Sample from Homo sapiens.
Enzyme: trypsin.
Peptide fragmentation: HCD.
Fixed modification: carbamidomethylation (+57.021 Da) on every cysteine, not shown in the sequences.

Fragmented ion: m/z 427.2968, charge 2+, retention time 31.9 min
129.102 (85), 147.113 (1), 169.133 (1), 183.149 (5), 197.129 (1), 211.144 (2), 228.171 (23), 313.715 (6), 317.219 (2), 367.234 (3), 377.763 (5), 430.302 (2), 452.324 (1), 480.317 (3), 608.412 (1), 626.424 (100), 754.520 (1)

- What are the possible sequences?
  #1 VKPVLGIK (prob. 0.99)

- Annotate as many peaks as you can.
  129.102 = y1-H2O | 147.113 = y1 | 169.133 = internal PV-CO | 197.129 = internal PV | 211.144 = b2-NH3 | 228.171 = b2 | 313.715 = y6^2 | 317.219 = y3 | 367.234 = internal PVLG | 377.763 = y7^2 | 430.302 = y4 | 480.317 = internal PVLGI | 626.424 = y6 | 754.520 = y7

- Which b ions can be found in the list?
  b2.

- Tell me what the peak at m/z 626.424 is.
  The signal at m/z 626.424 is annotated y6: the last 6 residues (PVLGIK), charge 1+.